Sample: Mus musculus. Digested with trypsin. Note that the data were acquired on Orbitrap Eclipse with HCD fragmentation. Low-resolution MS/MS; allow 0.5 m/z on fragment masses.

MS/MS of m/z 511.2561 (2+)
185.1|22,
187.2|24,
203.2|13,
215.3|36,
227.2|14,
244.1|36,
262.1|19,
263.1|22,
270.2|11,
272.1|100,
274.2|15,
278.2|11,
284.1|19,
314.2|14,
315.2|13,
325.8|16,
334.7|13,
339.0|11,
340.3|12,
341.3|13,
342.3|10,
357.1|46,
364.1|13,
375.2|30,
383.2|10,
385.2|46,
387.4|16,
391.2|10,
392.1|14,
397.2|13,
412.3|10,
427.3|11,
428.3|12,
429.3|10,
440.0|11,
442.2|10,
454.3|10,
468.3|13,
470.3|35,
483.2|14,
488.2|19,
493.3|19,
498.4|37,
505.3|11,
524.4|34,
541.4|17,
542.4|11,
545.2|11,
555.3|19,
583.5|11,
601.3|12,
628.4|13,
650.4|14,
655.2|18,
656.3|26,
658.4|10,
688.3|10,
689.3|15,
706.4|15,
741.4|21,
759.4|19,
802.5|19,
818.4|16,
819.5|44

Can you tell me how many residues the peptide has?
9 residues long.

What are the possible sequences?
DGVILC[Carbamidomethyl]TLM
How sure: very likely

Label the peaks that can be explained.
a3 at 244.1, y2 at 263.1, b3 at 272.1, y3 at 364.1, b4 at 385.2, b5 at 498.4, y4 at 524.4, b6 at 658.4, b7 at 759.4

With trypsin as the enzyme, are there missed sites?
Missed cleavages: none.

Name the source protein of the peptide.
Calponin-2 (Cnn2, Q08093), residues 56 to 64.

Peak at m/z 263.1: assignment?
Ion y2 is the peak at m/z 263.1: the last 2 residues (LM), charge 1+.